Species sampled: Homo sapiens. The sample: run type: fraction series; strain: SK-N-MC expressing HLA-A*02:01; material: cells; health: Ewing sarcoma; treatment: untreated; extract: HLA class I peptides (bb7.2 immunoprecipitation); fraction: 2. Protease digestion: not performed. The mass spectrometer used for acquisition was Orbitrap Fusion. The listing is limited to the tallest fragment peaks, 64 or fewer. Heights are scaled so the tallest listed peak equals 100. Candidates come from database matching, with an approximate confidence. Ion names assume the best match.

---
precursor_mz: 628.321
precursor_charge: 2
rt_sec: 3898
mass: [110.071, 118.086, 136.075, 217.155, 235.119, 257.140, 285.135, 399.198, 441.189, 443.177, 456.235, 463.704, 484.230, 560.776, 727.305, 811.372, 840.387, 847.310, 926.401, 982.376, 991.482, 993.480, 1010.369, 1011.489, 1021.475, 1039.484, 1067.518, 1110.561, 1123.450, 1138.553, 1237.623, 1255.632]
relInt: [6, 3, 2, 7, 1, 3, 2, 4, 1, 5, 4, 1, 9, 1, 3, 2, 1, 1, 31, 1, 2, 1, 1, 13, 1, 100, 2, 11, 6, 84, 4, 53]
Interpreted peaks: 110.07 imm H | 118.09 y1 | 217.16 y2 | 235.12 HP internal | 257.14 FH-CO internal | 285.14 FH internal | 443.18 PTED internal | 456.24 a4 | 463.70 b8^2 | 484.23 b4 | 560.78 b10-H2O^2 | 811.37 b7 | 926.40 b8 | 1011.49 a9 | 1021.48 b9-H2O | 1039.48 b9 | 1110.56 a10 | 1138.55 b10 | 1255.63 parent
Ranked matches: {"AQFHPTEDLVV": 0.99}
PTMs: none
Molecular formula: C57H86N14O18
Calculated mass: 1254.6245 Da
Share of listed intensity explained: 92%
Bond coverage: 5 of 10
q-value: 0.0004
From protein: Coatomer subunit alpha (COPA, P53621)
Precursor neutral mass: 1254.627 Da
Residues the ladder does not order: A1-H4, P5-E7